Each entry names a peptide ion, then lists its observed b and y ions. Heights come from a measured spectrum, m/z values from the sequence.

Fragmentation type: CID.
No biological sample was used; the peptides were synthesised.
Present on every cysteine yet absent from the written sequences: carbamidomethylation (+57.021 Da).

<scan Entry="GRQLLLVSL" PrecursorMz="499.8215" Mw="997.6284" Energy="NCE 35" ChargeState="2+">
<MZ>867.541 780.509 681.441 568.357 544.370 455.272 434.274 431.286 390.758 341.224 318.202 219.134</MZ>
<intensity>6 100 38 21 3 4 59 14 25 1 19 58</intensity>
<ion>"b8" "b7" "b6" "b5" "y5" "b4" "b8^2+" "y4" "b7^2+" "b6^2+" "y3" "y2"</ion>
</scan>

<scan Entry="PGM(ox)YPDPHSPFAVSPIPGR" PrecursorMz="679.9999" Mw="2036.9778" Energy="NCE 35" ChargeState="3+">
<MZ>1313.562 1127.621 1040.589 998.404 970.970 943.536 942.459 932.440 911.372 903.930 868.941 855.403 798.861 796.468 787.410 750.335 738.883 725.430 706.819 657.285 632.844 626.362 621.766 564.314 562.233 548.232 539.330 520.798 499.705 465.180 456.189 442.277 329.193 313.685 302.117 270.169</MZ>
<intensity>2 57 83 14 6 12 2 4 6 6 10 7 4 17 25 37 4 25 36 33 19 70 12 14 8 2 71 28 17 100 11 7 18 4 25 2</intensity>
<ion>"b12" "y11" "y10" "b9" "y18^2+" "y9" "y17^2+" "b18^2+" "b8" "b17^2+" "y16^2+" "b16^2+" "b15^2+" "y8" "y15^2+" "b14^2+" "y14^2+" "y7" "b13^2+" "b12^2+" "y12^2+" "y6" "b11^2+" "y11^2+" "b5" "b10^2+" "y5" "y10^2+" "b9^2+" "b4" "b8^2+" "y4" "y3" "y6^2+" "b3" "y5^2+"</ion>
</scan>

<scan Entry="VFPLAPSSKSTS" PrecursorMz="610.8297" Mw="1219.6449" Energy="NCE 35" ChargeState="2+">
<MZ>1014.562 974.515 877.463 764.378 693.341 561.295 558.308 528.318 487.761 457.281 247.144</MZ>
<intensity>1 13 1 7 27 3 3 18 100 2 3</intensity>
<ion>"b10" "y10" "y9" "y8" "y7" "y11^2+" "b11^2+" "b5" "y10^2+" "b4" "b2"</ion>
</scan>

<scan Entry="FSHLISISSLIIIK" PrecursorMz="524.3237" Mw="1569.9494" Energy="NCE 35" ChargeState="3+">
<MZ>798.451 773.513 712.929 686.481 685.367 668.932 656.387 600.402 599.449 598.335 543.303 487.318 486.365 443.802 399.729 387.260 373.281 343.187</MZ>
<intensity>6 22 2 33 100 1 1 2 7 2 2 3 8 4 6 10 3 3</intensity>
<ion>"b7" "y7" "b13^2+" "y6" "b6" "y12^2+" "b12^2+" "y11^2+" "y5" "b5" "b10^2+" "y9^2+" "y4" "y8^2+" "b7^2+" "y7^2+" "y3" "b6^2+"</ion>
</scan>

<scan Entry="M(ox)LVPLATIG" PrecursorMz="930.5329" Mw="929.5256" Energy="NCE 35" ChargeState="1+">
<MZ>855.501 783.497 742.417 670.413 641.369 571.345 570.332 457.248 360.195</MZ>
<intensity>100 5 27 7 25 68 6 3 6</intensity>
<ion>"b8" "y8" "b7" "y7" "b6" "y6" "b5" "b4" "b3"</ion>
</scan>

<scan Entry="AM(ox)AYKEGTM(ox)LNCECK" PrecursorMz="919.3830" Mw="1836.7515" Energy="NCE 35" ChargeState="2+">
<MZ>1531.623 1385.586 1257.491 1128.506 970.379 883.864 846.330 823.344 810.347 774.828 710.318 596.217 307.143</MZ>
<intensity>33 33 83 100 33 67 33 33 67 33 67 17 17</intensity>
<ion>"b13" "y11" "y10" "b10" "y7" "y14^2+" "b14^2+" "y6" "y13^2+" "y12^2+" "b6" "y4" "y2"</ion>
</scan>